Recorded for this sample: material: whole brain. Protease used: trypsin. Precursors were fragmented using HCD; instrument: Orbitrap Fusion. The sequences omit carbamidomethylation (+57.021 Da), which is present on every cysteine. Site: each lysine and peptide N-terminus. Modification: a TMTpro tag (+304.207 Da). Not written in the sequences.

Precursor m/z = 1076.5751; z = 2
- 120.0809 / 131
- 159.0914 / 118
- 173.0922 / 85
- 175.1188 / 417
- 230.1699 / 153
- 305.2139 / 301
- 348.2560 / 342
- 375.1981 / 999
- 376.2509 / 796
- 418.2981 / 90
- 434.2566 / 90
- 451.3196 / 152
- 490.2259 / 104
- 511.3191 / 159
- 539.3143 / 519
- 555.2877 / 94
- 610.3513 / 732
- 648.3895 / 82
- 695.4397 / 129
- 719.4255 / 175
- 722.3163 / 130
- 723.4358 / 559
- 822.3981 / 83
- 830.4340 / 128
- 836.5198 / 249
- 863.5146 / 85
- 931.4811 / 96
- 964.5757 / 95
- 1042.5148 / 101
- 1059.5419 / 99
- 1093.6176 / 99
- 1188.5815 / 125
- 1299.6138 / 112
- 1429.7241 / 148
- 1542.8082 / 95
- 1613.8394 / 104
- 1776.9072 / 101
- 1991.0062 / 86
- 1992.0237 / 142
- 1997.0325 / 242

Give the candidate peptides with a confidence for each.
AYALLQEQTGGIIDAER [probable]

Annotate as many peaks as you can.
- 175.1188: y1
- 305.2139: whole tag
- 348.2560: a1
- 375.1981: y3
- 376.2509: b1
- 490.2259: y4
- 511.3191: a2
- 539.3143: b2
- 610.3513: b3
- 695.4397: a4
- 723.4358: b4
- 830.4340: y8
- 836.5198: b5
- 931.4811: y9
- 964.5757: b6
- 1042.5148: y10-NH3
- 1059.5419: y10
- 1093.6176: b7
- 1188.5815: y11
- 1299.6138: y12-NH3
- 1429.7241: y13
- 1542.8082: y14
- 1613.8394: y15
- 1776.9072: y16

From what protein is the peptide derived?
Janus kinase and microtubule interacting protein 2 (Jakmip2, A0A0G2JT21), residues 491 to 507.

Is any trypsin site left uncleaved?
Missed cleavages: none.